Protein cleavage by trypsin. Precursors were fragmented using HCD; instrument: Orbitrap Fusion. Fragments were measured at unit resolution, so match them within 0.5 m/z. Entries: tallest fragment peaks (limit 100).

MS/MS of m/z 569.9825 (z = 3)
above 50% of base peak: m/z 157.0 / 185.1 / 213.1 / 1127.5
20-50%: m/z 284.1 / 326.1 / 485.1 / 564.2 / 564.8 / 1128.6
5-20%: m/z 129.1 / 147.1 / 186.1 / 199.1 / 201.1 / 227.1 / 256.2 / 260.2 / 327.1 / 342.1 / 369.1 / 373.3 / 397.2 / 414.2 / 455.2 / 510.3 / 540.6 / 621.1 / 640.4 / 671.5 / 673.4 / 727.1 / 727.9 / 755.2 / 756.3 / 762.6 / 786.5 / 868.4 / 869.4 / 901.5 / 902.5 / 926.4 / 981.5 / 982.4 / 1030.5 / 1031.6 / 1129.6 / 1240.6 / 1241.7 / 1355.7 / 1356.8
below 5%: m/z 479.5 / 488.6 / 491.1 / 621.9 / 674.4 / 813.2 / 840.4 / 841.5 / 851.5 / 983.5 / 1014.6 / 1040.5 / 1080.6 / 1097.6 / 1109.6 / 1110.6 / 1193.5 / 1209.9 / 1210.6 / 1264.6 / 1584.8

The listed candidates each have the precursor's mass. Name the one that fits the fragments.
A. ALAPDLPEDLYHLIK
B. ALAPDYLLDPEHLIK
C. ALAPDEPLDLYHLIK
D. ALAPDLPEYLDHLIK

A, i.e. ALAPDLPEDLYHLIK.

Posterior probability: 99%
Peak labels: [(147.1, "y1"), (260.2, "y2"), (373.3, "y3"), (510.3, "y4"), (673.4, "y5"), (786.5, "y6"), (901.5, "y7"), (1030.5, "y8"), (1127.5, "y9"), (1240.6, "y10"), (621.1, "y10^2+"), (1355.7, "y11"), (727.1, "y12^2+"), (485.1, "y12^3+"), (762.6, "y13^2+"), (185.1, "b2"), (256.2, "b3"), (129.1, "y1-18"), (1109.6, "y9-18"), (1110.6, "y9-17"), (157.0, "a2"), (540.6, "y14-18^3+ or y14-17^3+"), (674.4, "y5 M+1"), (902.5, "y7 M+1"), (1031.6, "y8 M+1"), (1128.6, "y9 M+1"), (1356.8, "y11 M+1")]